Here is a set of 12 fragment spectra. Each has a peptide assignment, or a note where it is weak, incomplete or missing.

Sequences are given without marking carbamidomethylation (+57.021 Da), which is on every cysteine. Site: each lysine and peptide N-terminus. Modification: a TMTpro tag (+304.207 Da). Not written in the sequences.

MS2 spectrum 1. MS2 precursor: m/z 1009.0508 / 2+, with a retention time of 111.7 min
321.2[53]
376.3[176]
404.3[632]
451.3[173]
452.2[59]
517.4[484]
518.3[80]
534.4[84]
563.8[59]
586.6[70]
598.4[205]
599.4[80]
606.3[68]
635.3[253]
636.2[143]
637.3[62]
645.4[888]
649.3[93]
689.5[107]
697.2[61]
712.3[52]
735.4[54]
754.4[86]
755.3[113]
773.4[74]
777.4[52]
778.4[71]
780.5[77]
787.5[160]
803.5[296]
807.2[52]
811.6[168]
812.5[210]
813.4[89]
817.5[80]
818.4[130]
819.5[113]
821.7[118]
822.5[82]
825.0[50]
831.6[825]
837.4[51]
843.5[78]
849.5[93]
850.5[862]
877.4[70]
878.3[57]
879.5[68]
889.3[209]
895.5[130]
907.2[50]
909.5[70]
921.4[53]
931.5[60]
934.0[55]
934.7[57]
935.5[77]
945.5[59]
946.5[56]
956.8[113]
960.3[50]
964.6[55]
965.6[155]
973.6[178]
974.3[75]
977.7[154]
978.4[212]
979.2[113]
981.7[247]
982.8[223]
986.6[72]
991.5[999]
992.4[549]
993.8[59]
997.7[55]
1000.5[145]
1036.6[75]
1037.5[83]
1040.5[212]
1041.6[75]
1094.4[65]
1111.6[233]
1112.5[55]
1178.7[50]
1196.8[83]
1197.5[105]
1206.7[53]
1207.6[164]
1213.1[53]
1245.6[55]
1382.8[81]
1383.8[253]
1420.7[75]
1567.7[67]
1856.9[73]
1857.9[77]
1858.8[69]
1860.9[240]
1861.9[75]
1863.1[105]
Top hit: SQDWGSAGLGGVFK (0.90)
Formula: C79[13C]14H143N19[15N]4O26 | Species: Homo sapiens | Order not fixed by the main ion series: S1-D3, G5-S6, G8-L9, G11-V12
Explained peaks:
a5+ 850.5
b4-H2O+ 803.5
b3+ 635.3
y7+ 981.7
y2+ 598.4
y1+ 451.3
y5+ 811.6
b6+ 965.6
y4+ 754.4
y10+ 1196.8
y11+ 1382.8
y2+ M+1 599.4
b7+ 1036.6
y1+ M+1 452.2
b10-H2O+ 1245.6
y7-NH3+ 964.6
b9+ 1206.7

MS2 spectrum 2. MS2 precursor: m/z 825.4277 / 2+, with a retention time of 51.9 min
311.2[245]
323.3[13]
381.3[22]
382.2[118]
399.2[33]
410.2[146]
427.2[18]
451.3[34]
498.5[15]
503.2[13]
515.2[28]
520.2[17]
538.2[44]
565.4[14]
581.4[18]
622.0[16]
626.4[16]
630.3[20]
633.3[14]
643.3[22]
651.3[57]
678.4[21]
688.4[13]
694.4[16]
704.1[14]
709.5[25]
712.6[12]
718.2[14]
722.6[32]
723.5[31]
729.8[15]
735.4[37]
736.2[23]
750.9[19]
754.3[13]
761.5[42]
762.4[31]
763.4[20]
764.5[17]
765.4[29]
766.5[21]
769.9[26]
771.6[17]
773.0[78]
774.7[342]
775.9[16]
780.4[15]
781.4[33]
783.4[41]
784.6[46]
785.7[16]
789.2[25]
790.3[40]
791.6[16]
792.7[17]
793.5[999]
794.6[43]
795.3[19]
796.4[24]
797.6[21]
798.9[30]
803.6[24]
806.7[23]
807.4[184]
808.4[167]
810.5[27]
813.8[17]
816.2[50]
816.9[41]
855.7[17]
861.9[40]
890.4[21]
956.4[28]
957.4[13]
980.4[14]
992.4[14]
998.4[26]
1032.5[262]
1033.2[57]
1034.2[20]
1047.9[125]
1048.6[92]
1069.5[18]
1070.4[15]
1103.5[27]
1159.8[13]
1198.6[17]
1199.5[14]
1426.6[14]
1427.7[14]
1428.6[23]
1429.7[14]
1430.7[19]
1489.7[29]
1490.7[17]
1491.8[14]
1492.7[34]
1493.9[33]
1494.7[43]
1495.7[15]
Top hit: M[+15.9949]EICSGSNK (0.90)
Formula: C55[13C]14H118N14[15N]4O23S2 | Species: Homo sapiens | Order not fixed by the main ion series: M1-I3, S7-N8
Explained peaks:
y1+ 451.3
y6+ 956.4
b6+ 998.4
y4+ 709.5
y5+ 796.4
y6+ M+1 957.4

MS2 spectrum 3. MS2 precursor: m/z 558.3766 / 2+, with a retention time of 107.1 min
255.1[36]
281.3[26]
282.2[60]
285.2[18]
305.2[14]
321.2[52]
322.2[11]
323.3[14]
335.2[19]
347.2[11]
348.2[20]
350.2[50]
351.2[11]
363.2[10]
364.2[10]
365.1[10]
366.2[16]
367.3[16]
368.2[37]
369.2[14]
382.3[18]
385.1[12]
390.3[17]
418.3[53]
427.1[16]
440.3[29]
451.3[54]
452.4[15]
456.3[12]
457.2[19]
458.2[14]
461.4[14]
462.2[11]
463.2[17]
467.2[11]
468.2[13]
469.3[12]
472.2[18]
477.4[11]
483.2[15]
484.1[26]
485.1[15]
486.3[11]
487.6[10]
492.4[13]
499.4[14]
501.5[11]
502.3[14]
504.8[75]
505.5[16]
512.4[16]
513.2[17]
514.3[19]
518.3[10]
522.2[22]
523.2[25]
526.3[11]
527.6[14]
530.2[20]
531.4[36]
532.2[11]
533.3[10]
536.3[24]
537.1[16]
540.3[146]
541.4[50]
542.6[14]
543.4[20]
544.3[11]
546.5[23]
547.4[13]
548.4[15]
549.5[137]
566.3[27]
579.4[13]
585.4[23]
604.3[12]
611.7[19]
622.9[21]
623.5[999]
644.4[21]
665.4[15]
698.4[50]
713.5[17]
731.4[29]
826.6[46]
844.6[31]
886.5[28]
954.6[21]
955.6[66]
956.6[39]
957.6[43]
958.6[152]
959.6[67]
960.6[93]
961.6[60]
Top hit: LIISLPR (0.85)
Formula: C46[13C]7H95N11[15N]2O12 | Order not fixed by the main ion series: P6-R7
Explained peaks:
parent-H2O++ 549.5
b1+ 418.3
y6+ 698.4
b5-H2O+ 826.6
y3-NH3+ 368.2
y2-NH3+ 255.1
b2+ 531.4
b5+ 844.6
b4+ 731.4
y5+ 585.4
b3+ 644.4
b2+ M+1 532.2

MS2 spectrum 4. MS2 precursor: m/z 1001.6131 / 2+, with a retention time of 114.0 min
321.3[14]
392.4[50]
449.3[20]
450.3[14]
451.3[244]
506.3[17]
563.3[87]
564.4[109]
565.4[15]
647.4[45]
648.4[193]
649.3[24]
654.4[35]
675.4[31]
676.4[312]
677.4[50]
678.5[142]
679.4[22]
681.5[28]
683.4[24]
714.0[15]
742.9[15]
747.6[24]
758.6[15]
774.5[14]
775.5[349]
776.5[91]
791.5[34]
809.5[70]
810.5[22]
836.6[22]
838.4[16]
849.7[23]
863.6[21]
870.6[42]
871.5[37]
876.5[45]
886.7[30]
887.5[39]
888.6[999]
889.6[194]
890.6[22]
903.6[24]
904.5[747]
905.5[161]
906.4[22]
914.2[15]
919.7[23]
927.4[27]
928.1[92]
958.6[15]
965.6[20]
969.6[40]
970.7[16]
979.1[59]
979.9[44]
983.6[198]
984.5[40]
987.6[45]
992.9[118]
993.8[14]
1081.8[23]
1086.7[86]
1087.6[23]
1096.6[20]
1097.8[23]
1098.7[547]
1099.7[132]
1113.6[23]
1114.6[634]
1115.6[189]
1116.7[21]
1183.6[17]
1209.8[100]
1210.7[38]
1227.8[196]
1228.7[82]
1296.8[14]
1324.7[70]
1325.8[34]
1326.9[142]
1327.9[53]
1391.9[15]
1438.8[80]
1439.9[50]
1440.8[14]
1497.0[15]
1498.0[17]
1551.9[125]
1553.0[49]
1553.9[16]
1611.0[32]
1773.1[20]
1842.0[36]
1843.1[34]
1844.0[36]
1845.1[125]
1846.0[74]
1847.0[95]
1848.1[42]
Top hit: SGGGIVEPIPLNIK (0.99)
Formula: C79[13C]14H158N18[15N]4O25 | Species: Homo sapiens | Order not fixed by the main ion series: P8-I9
Explained peaks:
y5+ 888.6
b7+ 904.5
b9+ 1114.6
y7+ 1098.7
b6+ 775.5
b5+ 676.4
y1+ 451.3
b8-H2O+ 983.6
y8+ 1227.8
y5+ M+1 889.6
a5+ 648.4
b9+ M+1 1115.6
b7+ M+1 905.5
y3+ 678.5
y9+ 1326.9
y7+ M+1 1099.7
b13+ 1551.9
parent-H2O++ 992.9
y2+ 564.4
y8-H2O+ 1209.8
b6+ M+1 776.5
b4+ 563.3
a9+ 1086.7
y8+ M+1 1228.7
b12+ 1438.8
b11+ 1324.7
y9+ M+1 1327.9
b1+ 392.4
b5+ M+1 677.4
b13+ M+1 1553.0
a7+ 876.5
y5-H2O+ 870.6
b8-H2O+ M+1 984.5
b7-NH3+ 887.5
y4+ 791.5
b11+ M+1 1325.8
y13+ 1611.0
a6+ 747.6
y7-NH3+ 1081.8
y3+ M+1 679.4
b2+ 449.3
b9-H2O+ 1096.6
b3+ 506.3
y2+ M+1 565.4

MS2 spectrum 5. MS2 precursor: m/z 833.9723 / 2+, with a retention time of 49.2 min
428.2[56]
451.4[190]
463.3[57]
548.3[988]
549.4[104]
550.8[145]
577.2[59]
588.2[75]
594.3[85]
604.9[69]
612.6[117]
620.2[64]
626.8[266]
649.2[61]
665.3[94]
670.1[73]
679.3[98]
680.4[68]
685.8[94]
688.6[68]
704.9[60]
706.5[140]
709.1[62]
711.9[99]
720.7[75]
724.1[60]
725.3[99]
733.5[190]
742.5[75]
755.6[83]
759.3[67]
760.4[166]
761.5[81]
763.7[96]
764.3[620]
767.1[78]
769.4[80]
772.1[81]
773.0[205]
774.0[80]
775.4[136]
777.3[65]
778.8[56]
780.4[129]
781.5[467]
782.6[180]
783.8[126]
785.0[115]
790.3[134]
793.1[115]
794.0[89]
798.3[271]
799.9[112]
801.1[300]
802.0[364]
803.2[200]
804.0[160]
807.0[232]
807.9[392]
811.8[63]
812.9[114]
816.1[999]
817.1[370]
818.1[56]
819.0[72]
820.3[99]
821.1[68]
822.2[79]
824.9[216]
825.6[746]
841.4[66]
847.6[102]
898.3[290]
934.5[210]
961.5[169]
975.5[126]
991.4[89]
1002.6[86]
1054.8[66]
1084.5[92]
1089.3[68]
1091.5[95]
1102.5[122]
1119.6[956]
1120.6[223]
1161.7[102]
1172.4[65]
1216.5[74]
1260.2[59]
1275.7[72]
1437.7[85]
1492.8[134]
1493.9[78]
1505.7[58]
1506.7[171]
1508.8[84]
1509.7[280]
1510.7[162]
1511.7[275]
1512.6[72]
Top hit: SNSLNNGQPK (0.99)
Formula: C58[13C]14H121N17[15N]4O23 | Species: Homo sapiens | Order not fixed by the main ion series: S3-L4
Explained peaks:
y2+ 548.3
b8+ 1119.6
b8+ M+1 1120.6
parent-H2O++ 824.9
b6+ 934.5
y4+ 733.5
y1+ 451.4
y6+ 961.5
b4+ 706.5
b8-NH3+ 1102.5
y2+ M+1 549.4
y5+ 847.6
y8+ 1161.7
a8+ 1091.5
b7+ 991.4
y9+ 1275.7

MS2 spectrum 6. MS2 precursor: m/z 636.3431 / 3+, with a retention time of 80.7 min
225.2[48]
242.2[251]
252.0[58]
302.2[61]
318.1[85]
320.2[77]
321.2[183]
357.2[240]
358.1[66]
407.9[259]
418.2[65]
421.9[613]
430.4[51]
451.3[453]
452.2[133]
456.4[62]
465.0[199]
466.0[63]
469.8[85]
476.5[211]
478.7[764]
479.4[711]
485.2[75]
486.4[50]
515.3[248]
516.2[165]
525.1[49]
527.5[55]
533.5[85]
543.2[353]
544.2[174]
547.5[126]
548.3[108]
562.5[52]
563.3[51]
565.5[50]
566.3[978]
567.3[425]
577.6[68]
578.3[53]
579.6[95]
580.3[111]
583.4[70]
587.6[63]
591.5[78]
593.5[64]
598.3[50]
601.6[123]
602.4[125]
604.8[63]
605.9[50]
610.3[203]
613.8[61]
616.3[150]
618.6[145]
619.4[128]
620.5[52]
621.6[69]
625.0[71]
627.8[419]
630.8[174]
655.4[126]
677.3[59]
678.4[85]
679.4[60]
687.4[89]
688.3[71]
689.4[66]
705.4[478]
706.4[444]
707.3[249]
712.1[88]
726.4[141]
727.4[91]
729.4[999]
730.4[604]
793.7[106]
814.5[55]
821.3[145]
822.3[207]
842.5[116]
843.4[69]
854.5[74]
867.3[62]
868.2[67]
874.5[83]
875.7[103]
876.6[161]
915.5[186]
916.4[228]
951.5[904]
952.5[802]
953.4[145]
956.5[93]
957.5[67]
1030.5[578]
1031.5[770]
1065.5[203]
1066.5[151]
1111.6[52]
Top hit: LESAHNPQQIYFR (0.99)
Formula: C80[13C]7H132N22[15N]2O24 | Species: Homo sapiens | Order not fixed by the main ion series: S3-A4, F12-R13
Explained peaks:
y7+ 951.5
b6++ 478.7
b5++ 421.9
b4+ 705.4
y7++ 476.5
y8+ 1065.5
y8+ M+1 1066.5
b3-H2O+ 616.3
y5+ 726.4
b2+ 547.5
b9++ 655.4
b5+ 842.5
y4-H2O+ 580.3
b11++ 793.7
b6+ 956.5
b4-H2O+ 687.4
b10++ 712.1
b6-H2O++ 469.8
y8++ 533.5
b8++ 591.5
y3+ 485.2
y6+ 854.5
b5+ M+1 843.4
b6+ M+1 957.5
b1+ 418.2
b7++ 527.5
y4+ 598.3

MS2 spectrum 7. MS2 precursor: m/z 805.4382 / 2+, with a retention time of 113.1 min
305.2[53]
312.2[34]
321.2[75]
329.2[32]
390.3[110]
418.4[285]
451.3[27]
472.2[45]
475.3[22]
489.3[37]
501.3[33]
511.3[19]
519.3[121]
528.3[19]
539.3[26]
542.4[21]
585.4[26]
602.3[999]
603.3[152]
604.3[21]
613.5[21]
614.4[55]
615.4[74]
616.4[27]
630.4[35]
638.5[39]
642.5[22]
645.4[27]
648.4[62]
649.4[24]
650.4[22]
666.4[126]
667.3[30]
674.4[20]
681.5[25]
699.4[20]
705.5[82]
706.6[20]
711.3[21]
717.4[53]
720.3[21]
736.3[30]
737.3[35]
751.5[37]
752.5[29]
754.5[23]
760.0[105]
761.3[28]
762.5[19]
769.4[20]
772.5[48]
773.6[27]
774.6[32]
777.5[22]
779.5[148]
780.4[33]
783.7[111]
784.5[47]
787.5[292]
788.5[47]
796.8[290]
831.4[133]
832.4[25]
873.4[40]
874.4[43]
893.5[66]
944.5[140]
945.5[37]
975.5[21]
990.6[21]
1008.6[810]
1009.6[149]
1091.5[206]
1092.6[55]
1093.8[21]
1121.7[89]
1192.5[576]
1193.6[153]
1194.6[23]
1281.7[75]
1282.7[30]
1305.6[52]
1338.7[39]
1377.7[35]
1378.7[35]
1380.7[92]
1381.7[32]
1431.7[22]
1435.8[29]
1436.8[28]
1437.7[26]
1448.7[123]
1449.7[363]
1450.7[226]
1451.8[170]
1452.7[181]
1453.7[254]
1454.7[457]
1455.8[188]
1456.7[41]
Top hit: LTFINDLCGPR (0.99)
Formula: C65[13C]7H117N17[15N]2O20S | Species: Homo sapiens | Order not fixed by the main ion series: none
Explained peaks:
y5+ 602.3
b6+ 1008.6
y10+ 1192.5
parent-H2O++ 796.8
b1+ 418.4
y9+ 1091.5
y10+ M+1 1193.6
y5+ M+1 603.3
b6+ M+1 1009.6
b4+ 779.5
y8+ 944.5
y7+ 831.4
b3+ 666.4
b2+ 519.3
a1+ 390.3
b7+ 1121.7
b8+ 1281.7
b5+ 893.5
b3-H2O+ 648.4
y9+ M+1 1092.6
y6+ 717.4
y4-NH3+ 472.2
a3+ 638.5
b9+ 1338.7
y8+ M+1 945.5
y4+ 489.3
a4+ 751.5
y3-NH3+ 312.2
b2-H2O+ 501.3
b4+ M+1 780.4
y3+ 329.2
b8+ M+1 1282.7
b3+ M+1 667.3
b10+ 1435.8
b10+ M+1 1436.8
y5-NH3+ 585.4
y7+ M+1 832.4
b6-H2O+ 990.6
y6-H2O+ 699.4

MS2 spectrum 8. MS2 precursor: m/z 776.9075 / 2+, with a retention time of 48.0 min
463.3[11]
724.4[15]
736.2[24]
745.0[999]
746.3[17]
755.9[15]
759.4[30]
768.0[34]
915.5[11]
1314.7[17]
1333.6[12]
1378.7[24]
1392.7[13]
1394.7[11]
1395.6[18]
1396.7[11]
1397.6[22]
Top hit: SVM[+15.9949]AQQANIDR (0.60)
Explained peaks:
parent-H2O++ 768.0
b10+ 1378.7
a2+ 463.3

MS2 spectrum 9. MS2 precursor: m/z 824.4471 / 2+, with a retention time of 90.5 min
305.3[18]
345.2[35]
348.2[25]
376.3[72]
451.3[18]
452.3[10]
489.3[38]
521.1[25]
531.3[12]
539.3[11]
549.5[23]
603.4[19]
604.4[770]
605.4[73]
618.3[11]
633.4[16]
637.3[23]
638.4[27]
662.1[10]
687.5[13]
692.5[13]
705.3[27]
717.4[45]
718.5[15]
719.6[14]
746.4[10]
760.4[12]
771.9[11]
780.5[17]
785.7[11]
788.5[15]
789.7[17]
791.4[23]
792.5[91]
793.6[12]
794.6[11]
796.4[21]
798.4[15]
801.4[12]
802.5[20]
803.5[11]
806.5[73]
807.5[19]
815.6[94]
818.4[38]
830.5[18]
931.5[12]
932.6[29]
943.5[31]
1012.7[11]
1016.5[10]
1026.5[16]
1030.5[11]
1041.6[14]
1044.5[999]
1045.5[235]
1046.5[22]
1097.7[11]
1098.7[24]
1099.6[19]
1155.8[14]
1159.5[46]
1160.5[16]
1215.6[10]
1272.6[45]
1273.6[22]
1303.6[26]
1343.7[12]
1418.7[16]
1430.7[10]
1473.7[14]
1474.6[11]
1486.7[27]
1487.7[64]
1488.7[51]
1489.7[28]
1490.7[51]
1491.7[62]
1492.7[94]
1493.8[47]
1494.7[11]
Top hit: ALDPEISSGEGLR (0.99)
Formula: C64[13C]7H119N17[15N]2O25 | Species: Homo sapiens | Order not fixed by the main ion series: P4-E5, S7-E10, G11-R13
Explained peaks:
y10+ 1044.5
b3+ 604.4
y10+ M+1 1045.5
parent-H2O++ 815.6
b3+ M+1 605.4
b1+ 376.3
y11+ 1159.5
y12+ 1272.6
y8+ 818.4
b2+ 489.3
y3+ 345.2
b6+ 943.5
y7+ 705.3
b10+ 1303.6
a1+ 348.2
y12+ M+1 1273.6
a5+ 802.5
y11+ M+1 1160.5

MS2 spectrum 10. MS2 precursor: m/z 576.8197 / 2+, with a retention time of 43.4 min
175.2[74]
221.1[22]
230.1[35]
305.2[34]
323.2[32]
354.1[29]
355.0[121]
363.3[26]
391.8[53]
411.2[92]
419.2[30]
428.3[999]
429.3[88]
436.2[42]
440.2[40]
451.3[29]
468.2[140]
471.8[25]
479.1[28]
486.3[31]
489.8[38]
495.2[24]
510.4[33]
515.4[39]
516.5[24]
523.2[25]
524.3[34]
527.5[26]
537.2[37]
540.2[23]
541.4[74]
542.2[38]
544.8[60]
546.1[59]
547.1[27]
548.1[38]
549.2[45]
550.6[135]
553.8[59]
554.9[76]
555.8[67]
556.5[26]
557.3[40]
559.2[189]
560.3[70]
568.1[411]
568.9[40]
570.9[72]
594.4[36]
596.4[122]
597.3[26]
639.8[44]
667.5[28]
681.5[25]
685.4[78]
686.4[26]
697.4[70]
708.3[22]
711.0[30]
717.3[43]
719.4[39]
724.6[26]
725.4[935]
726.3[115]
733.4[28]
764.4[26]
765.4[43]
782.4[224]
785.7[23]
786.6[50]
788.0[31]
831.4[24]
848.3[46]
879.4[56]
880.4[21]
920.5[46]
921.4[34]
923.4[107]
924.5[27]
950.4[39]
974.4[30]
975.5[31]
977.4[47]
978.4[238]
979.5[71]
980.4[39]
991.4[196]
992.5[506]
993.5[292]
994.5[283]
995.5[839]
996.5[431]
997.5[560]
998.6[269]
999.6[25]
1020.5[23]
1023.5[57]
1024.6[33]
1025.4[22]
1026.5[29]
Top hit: YQEGPVR (0.99)
Formula: C45[13C]7H82N12[15N]2O15 | Species: Homo sapiens | Order not fixed by the main ion series: none
Explained peaks:
y4+ 428.3
b3+ 725.4
parent-H2O++ 568.1
b6+ 978.4
b4+ 782.4
b1+ 468.2
b2+ 596.4
b3+ M+1 726.3
y4-NH3+ 411.2
y4+ M+1 429.3
y6+ 685.4
y1+ 175.2
b6+ M+1 979.5
a3+ 697.4
b5+ 879.4
b4-NH3+ 765.4
a1+ 440.2
y5+ 557.3
b4-H2O+ 764.4
y6+ M+1 686.4
b2+ M+1 597.3
y5-NH3+ 540.2
b3-NH3+ 708.3
b5+ M+1 880.4

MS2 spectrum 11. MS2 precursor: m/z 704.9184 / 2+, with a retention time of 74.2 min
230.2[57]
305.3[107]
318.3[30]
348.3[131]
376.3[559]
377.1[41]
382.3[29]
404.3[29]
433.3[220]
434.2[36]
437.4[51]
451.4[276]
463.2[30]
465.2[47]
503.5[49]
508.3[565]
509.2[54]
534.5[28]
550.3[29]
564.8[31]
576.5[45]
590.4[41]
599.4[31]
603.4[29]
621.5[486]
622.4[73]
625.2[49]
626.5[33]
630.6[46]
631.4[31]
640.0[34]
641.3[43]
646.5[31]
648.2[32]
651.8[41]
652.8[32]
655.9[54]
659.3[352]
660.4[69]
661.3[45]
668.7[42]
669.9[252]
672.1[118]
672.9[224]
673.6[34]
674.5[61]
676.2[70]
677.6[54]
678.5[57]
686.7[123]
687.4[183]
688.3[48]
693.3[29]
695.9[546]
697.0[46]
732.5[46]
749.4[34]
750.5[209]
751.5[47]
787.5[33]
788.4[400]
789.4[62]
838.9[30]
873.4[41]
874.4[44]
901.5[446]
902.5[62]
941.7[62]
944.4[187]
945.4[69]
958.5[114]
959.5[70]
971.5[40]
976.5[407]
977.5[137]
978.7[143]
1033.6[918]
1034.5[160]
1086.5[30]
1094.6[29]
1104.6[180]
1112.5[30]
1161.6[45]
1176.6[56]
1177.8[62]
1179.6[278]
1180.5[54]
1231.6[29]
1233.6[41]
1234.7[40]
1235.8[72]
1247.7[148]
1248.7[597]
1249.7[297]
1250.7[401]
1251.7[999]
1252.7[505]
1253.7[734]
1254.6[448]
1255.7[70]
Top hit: AGPEELGK (0.99)
Formula: C50[13C]14H107N11[15N]4O19 | Species: Homo sapiens | Order not fixed by the main ion series: P3-E4
Explained peaks:
y7+ 1033.6
y2+ 508.3
b1+ 376.3
parent-H2O++ 695.9
y3+ 621.5
b6+ 901.5
y6+ 976.5
b5+ 788.4
b4+ 659.3
y1+ 451.4
b2+ 433.3
y4+ 750.5
y7+ M+1 1034.5
y6+ M+1 977.5
a1+ 348.3
b7+ 958.5
y3+ M+1 622.4
b4+ M+1 660.4
b5+ M+1 789.4
b6+ M+1 902.5
y2+ M+1 509.2
y4+ M+1 751.5
y4-H2O+ 732.5
b4-H2O+ 641.3
b1+ M+1 377.1
b2+ M+1 434.2
a4+ 631.4

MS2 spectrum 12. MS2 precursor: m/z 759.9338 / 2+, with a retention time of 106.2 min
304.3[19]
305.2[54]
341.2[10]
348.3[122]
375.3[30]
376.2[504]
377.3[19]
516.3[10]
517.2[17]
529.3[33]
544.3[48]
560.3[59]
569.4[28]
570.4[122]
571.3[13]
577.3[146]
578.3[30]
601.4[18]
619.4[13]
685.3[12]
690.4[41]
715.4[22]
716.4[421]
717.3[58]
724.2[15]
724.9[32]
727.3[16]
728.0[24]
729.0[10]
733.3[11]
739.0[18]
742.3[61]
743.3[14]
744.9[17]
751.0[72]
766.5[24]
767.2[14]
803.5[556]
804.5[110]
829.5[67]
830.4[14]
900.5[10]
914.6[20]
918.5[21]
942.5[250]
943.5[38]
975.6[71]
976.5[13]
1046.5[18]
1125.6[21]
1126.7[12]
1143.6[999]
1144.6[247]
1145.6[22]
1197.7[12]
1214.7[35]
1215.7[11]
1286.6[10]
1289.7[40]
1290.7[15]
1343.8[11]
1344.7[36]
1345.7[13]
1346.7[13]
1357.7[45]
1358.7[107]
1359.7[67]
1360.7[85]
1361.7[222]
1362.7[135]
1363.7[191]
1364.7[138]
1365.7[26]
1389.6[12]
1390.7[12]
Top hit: APAGDLLPSAFR (0.99)
Formula: C63[13C]7H112N16[15N]2O19 | Species: Homo sapiens | Order not fixed by the main ion series: P2-A3, P8-A10
Explained peaks:
y11+ 1143.6
y7+ 803.5
b1+ 376.2
b5+ 716.4
b7+ 942.5
y11+ M+1 1144.6
y5+ 577.3
a1+ 348.3
y7+ M+1 804.5
parent-H2O++ 751.0
y9+ 975.6
b6+ 829.5
y5-NH3+ 560.3
b5+ M+1 717.3
y2-NH3+ 305.2
b3+ 544.3
y6+ 690.4
b7+ M+1 943.5
b11+ 1344.7
y5+ M+1 578.3
y3-H2O+ 375.3
y11-H2O+ 1125.6
y8+ 918.5
a7+ 914.6
b1+ M+1 377.3
b6+ M+1 830.4
y9+ M+1 976.5
b11+ M+1 1345.7
b10+ 1197.7

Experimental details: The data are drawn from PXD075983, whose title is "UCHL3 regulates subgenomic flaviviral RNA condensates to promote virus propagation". This one is from Homo sapiens. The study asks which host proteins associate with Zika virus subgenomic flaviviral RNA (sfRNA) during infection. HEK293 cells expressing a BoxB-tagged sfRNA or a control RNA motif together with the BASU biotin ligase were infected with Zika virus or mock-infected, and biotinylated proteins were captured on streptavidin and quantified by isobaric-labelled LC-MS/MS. Sample details: strain: HEK293; material: streptavidin pulldown of cell lysate; extract: biotinylated proteins (BASU proximity labelling, streptavidin enrichment); mixed conditions: ZIKV sfRNA-BoxB or control RNA motif, Zika virus or mock infection. Proteolytic enzyme: trypsin. Precursors were fragmented using CID; instrument: Q Exactive HF. Fragment tolerance: 0.5 m/z.